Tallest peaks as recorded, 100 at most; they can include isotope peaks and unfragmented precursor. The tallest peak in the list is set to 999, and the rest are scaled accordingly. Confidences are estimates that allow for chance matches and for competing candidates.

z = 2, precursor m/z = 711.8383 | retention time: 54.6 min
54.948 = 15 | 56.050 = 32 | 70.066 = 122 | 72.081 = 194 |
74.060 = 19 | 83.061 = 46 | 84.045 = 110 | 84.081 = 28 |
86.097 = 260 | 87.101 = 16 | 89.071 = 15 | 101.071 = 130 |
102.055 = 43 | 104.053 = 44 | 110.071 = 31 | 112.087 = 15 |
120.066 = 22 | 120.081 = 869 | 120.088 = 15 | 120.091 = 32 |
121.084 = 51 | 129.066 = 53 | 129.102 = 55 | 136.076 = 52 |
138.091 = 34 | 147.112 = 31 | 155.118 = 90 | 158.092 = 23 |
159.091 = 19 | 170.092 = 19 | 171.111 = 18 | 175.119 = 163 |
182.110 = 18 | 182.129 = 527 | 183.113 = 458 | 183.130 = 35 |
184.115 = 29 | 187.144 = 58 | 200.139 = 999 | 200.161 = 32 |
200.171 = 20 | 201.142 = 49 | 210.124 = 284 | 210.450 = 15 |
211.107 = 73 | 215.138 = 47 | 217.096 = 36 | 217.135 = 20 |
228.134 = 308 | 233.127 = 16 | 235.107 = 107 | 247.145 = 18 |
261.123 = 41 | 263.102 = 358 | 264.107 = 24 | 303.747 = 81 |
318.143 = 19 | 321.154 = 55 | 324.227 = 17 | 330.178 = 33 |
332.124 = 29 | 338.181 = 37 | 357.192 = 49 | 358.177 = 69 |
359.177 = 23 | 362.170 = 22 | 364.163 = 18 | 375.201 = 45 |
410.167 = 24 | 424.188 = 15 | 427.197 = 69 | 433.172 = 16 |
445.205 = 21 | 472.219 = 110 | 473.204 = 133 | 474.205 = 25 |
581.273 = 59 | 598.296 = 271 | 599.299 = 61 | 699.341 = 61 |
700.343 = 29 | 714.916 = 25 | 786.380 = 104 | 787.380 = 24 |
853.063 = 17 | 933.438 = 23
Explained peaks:
mz,ion
175.12,y1 +R
338.18,y2 +Y
598.30,y4 +PY
699.34,y5 +T
786.38,y6 +S
933.44,y7 +F
228.13,b2 +QV
375.20,b3 +F
158.09,y1-NH3
321.15,y2-NH3
581.27,y4-NH3
210.12,b2-H2O
211.11,b2-NH3
357.19,b3-H2O
358.18,b3-NH3
472.22,b4-H2O
473.20,b4-NH3
101.07,a1
200.14,a2
217.10,int(FS-H2O)
233.13,int(PY-CO)
235.11,int(FS)
247.15,int(VF)
261.12,int(PY)
263.10,int(FD)
362.17,int(VFD)
410.17,int(FDF)
424.19,int(PYY)
70.07,P immonium
72.08,V immonium
74.06,T immonium
84.05,Q-NH3 immonium
112.09,R-NH3 immonium
120.08,F immonium
136.08,Y immonium
121.08,F immonium M+1
201.14,a2 M+1
264.11,int(FD) M+1
359.18,b3-NH3 M+1
474.21,b4-NH3 M+1
599.30,y4 M+1
700.34,y5 M+1
787.38,y6 M+1
Peptide: QVFDFSTPYYR
Confidence: 99%
Other candidates: n/a
Mods: none | Error: +0.3 ppm | Backbone bonds with an ion: 8 of 10 | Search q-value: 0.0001 | Measured neutral mass: 1421.662 Da | Stretches of unproven order: Q1-V2, P8-Y9

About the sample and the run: organism=Fructobacillus tropaeoli. Experimental condition: strain: CRL 2034; material: cell-free extract; medium: MRSf; time: 24 h growth; extract: size-exclusion chromatography selenium peak fraction, trypsin digest. Proteins were cut into peptides with trypsin. Spectra were recorded on Q Exactive HF using HCD fragmentation.